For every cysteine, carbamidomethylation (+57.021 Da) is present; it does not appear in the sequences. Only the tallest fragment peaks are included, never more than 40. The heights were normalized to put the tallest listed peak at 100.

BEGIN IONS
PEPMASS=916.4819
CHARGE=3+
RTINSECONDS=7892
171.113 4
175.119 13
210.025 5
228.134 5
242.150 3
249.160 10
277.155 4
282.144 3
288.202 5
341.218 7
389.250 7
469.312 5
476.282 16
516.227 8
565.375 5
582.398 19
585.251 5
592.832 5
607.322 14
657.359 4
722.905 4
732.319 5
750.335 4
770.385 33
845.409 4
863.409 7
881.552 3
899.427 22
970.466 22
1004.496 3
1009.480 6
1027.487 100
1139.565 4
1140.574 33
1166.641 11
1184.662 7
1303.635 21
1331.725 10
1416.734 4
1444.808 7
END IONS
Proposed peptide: KLVQLPTTTDSFLYLGAEYMSTIR
Probability: 99%
Modified residues: none
Share of listed intensity explained: 90%
Neutral mass: 2746.424 Da
Peptide ends: one end was not made by the enzyme
Order taken from the database: K1-Q4, P6-T8, T9-S11
Explained peaks: int(LG) 171.113, y1 175.119, int(VQ) 228.134, int(QL) 242.150, int(LY-CO) 249.160, int(LY) 277.155, y2 288.202, int(LVQ) 341.218, y3 389.250, b4 469.312, y4 476.282, int(PTTTD) 516.227, b5-NH3 565.375, b5 582.398, b11++ 592.832, y5 607.322, b12-H2O++ 657.359, b13++ 722.905, y6 770.385, b8 881.552, y7 899.427, y8 970.466, y9-H2O 1009.480, y9 1027.487, y10 1140.574, b11-H2O 1166.641, b11 1184.662, y11 1303.635, b12 1331.725, b13 1444.808

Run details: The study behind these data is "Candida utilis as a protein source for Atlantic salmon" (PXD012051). Sample: Salmo salar. The sample: material: blood plasma. Protease used: trypsin. The instrument in this experiment was Q Exactive.